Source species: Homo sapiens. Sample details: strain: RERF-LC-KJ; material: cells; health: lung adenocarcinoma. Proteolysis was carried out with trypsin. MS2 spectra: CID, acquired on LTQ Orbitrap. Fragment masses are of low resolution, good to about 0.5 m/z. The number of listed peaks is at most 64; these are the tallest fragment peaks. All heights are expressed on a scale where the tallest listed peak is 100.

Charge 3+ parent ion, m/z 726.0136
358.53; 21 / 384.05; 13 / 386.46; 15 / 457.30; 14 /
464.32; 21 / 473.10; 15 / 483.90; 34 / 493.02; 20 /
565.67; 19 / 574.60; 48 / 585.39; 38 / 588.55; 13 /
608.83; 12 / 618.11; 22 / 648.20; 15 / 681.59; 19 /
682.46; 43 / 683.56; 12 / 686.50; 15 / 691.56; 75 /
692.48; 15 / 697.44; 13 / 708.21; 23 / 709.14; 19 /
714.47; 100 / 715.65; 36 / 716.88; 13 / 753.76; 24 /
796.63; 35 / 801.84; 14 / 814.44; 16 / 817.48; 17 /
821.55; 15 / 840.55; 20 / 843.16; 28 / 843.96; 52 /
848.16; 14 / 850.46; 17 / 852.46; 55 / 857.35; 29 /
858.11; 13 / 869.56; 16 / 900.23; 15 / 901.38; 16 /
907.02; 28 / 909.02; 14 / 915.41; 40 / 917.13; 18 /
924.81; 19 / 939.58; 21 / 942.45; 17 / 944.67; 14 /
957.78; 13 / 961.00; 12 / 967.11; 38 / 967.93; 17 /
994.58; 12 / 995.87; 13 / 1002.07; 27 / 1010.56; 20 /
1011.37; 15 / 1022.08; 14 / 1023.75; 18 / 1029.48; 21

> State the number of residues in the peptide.
Peptide length = 20 residues.

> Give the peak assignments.
386.46  y4
457.30  y5
473.10  b4
493.02  y10++
574.60  y11++
585.39  y6
618.11  y12++
686.50  y7
691.56  y13++
796.63  b14++
814.44  y8
852.46  y16++
915.41  b17-H2O++
924.81  b17++
942.45  b8
967.11  y18++
1029.48  b9

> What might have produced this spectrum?
GWNDPPQFSYGLQTQAGGPR [0.99]

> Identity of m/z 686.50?
That's y7 at m/z 686.50, in other words the last 7 residues (TQAGGPR), charge 1+.

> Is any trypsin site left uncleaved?
Zero missed sites.

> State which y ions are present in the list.
y4, y5, y6, y7, y8, y10, y11, y12, y13, y16 and y18.

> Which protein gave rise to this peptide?
Steroid receptor RNA activator 1 (SRA1, Q9HD15), residues 14 to 33.